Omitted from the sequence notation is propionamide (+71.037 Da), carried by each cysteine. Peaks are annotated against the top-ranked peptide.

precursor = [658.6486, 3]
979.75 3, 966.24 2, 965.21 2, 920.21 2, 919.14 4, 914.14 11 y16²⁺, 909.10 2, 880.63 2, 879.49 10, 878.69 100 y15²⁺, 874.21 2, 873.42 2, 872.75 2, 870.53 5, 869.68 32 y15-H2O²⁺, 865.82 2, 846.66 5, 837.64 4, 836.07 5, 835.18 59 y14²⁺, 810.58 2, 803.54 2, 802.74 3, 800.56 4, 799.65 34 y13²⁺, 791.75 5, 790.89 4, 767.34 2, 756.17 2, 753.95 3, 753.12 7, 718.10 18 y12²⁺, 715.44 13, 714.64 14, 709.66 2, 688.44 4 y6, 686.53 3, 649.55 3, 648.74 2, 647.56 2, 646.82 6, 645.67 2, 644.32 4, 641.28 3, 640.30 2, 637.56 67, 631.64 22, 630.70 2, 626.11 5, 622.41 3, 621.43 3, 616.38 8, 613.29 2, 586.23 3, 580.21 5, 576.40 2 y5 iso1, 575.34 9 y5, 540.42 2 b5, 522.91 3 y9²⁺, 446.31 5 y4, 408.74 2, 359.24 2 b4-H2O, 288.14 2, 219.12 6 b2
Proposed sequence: M[Oxidation]ASAYNM[Oxidation]EVEKIEASLR
Estimated probability: 0.99
Modified residues: oxidation on M1 and oxidation on M7
Molecular formula: C82H136N22O30S2
Calculated monoisotopic mass: 1972.9234 Da
Share of listed intensity explained: 52%
Bond coverage: 9 of 16
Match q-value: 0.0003
Protein's organism: Clostridioides difficile

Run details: Species of origin: Clostridioides difficile 630. Experimental condition: strain: 630Δerm; material: cells; extract: cytosolic protein fraction; medium: brain heart infusion (BHI) complex medium; time: late exponential phase; internal standard: 15N-labelled cells grown on 15N-CDCM. Proteolytic enzyme: trypsin. Instrument: LTQ Orbitrap Velos, CID. The fragment scans are low resolution (about ±0.5 m/z).